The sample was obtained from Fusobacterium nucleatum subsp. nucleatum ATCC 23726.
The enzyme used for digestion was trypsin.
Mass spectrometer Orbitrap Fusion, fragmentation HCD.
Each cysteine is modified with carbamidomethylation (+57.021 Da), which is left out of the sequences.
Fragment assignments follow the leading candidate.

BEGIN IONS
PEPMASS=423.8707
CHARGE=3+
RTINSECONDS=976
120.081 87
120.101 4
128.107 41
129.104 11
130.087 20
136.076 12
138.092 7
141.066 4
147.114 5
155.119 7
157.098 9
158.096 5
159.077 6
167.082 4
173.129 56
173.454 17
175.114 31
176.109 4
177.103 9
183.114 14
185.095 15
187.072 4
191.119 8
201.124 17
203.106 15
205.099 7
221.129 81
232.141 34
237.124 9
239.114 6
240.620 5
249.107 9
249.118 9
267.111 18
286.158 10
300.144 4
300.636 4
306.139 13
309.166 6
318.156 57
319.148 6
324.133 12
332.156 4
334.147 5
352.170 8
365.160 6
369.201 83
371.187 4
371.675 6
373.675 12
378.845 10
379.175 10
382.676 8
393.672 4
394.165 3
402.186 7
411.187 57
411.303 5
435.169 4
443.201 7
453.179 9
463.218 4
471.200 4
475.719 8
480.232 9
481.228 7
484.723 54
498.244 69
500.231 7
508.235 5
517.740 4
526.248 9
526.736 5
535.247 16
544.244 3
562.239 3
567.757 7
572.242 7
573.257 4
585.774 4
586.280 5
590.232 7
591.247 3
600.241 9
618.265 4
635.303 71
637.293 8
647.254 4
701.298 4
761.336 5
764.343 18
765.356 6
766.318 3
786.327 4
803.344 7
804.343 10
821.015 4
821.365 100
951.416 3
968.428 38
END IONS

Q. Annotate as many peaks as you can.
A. F immonium = 120.081 | y1-NH3 = 158.096 | internal GE-CO = 159.077 | a2 = 173.129 | internal FG-CO = 177.103 | b2-H2O = 183.114 | internal GE = 187.072 | b2 = 201.124 | internal FG = 205.099 | y2 = 232.141 | internal EH-CO = 239.114 | y4-H2O²⁺ = 240.620 | internal EH = 267.111 | y5²⁺ = 318.156 | internal GEH = 324.133 | y3-NH3 = 352.170 | y3 = 369.201 | y6-H2O²⁺ = 373.675 | y6²⁺ = 382.676 | y7-H2O²⁺ = 402.186 | y7²⁺ = 411.187 | internal FGEH = 471.200 | y8-H2O²⁺ = 475.719 | y4-H2O = 480.232 | y8²⁺ = 484.723 | y4 = 498.244 | y9-NH3²⁺ = 526.736 | y9²⁺ = 535.247 | y10²⁺ = 585.774 | y10²⁺ isotope = 586.280 | b6 = 635.303 | y6 = 764.343 | y7-NH3 = 804.343 | y7 = 821.365 | y8-NH3 = 951.416 | y8 = 968.428

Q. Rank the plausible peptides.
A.
1. VTTFGEHEHGR	confident, 99%

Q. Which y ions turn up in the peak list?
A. y2, y3, y4, y5, y6, y7, y8, y9 and y10.

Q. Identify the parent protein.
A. Outer membrane protein transport protein, Ompp1/FadL/TodX family (HMPREF0397_0080, D5RA45), residues 366 to 376.

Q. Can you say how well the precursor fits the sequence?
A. Calc. m/z 423.8705, error +0.4 ppm.

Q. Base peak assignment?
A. The ion observed at m/z 821.365 is y7. It represents the last 7 residues (GEHEHGR), charge 1+.